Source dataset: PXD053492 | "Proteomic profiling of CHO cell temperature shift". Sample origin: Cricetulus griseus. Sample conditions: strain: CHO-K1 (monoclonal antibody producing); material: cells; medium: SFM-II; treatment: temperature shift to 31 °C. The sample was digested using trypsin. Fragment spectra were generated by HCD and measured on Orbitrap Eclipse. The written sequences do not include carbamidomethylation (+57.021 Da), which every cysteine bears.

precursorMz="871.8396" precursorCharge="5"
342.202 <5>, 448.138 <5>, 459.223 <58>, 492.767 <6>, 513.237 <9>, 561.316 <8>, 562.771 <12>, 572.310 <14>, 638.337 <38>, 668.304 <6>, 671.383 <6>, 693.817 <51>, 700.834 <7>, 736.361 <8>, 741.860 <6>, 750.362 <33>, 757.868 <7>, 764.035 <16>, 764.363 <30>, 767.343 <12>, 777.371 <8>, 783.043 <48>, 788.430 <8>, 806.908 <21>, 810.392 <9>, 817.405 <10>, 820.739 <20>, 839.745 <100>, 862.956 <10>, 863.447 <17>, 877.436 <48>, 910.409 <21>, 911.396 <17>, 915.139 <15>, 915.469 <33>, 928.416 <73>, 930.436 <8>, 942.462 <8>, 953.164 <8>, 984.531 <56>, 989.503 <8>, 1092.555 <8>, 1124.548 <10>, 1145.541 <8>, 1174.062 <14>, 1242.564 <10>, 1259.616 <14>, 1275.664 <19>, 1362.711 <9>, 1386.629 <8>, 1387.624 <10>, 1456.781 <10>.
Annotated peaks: int. DLL 342.202, int. PVFD 459.223, y8 2+ 492.767, b9 2+ 513.237, b10 2+ 562.771, int. PVFDL 572.310, y11 2+ 638.337, b12 2+ 693.817, b13-NH3 2+ 741.860, b13 2+ 750.362, y20 3+ 764.035, y20 3+ isotope 764.363, y21 3+ 783.043, b14 2+ 806.908, y22 3+ 820.739, y23 3+ 839.745, b15 2+ 863.447, y24 3+ 877.436, b8-H2O 910.409, b8-NH3 911.396, y25 3+ 915.139, y25 3+ isotope 915.469, b8 928.416, y16 2+ 942.462, y8 984.531, b10 1124.548, y20 2+ 1145.541, y21 2+ 1174.062, y11 1275.664, b12 1386.629, b12 isotope 1387.624
Best hit: QAFHEDTVPVFDLLILGIGPDGHTCSLFPGHPLLQEQEK 90%
Elemental formula: C198H300N50O59S
Precursor error: -2.7 ppm
Share of listed intensity explained: 82%
Bonds covered: 14 of 38
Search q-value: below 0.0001
Precursor neutral mass: 4354.162 Da
Order not fixed by the main ion series: Q1-V8, F11-D12, P20-H23, T24-F28, P29-H31, P32-K39